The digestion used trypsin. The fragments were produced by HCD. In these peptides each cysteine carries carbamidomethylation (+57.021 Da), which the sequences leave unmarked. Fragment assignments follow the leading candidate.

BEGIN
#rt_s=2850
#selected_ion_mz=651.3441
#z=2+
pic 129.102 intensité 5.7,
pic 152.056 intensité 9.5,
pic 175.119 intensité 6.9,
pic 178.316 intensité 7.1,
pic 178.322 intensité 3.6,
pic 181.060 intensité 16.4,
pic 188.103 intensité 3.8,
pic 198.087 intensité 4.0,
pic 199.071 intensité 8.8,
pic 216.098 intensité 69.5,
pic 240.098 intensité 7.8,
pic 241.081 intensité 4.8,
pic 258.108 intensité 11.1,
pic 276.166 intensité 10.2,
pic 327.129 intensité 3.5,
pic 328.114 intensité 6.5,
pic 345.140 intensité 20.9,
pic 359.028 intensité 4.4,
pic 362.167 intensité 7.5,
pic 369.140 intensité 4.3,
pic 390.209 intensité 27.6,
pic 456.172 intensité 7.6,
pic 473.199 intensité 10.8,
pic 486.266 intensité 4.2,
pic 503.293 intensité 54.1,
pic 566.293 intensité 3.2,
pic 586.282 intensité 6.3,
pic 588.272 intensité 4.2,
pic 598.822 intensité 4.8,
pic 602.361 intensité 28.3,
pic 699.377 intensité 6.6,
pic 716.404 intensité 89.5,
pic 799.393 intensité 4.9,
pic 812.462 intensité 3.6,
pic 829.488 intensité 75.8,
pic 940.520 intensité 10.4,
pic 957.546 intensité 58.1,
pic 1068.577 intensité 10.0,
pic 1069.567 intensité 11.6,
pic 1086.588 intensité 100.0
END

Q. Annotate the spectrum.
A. 175.119 [y1 +R] | 276.166 [y2 +T] | 390.209 [y3 +N] | 503.293 [y4 +L] | 602.361 [y5 +V] | 716.404 [y6 +N] | 829.488 [y7 +L] | 957.546 [y8 +Q] | 1086.588 [y9 +E] | 216.098 [b2 +SQ] | 345.140 [b3 +E] | 473.199 [b4 +Q] | 586.282 [b5 +L] | 799.393 [b7 +NV] | 486.266 [y4-NH3] | 699.377 [y6-NH3] | 812.462 [y7-NH3] | 940.520 [y8-NH3] | 1068.577 [y9-H2O] | 1069.567 [y9-NH3] | 598.822 [y10-H2O++] | 198.087 [b2-H2O] | 199.071 [b2-NH3] | 327.129 [b3-H2O] | 328.114 [b3-NH3] | 456.172 [b4-NH3] | 188.103 [a2] | 240.098 [internal QE-H2O] | 258.108 [internal QE]

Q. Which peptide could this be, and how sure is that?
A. SQEQLNVLNTR, firm, 99%

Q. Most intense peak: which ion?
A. You are looking at y9 at m/z 1086.588, which corresponds to the last 9 residues (EQLNVLNTR), charge 1+.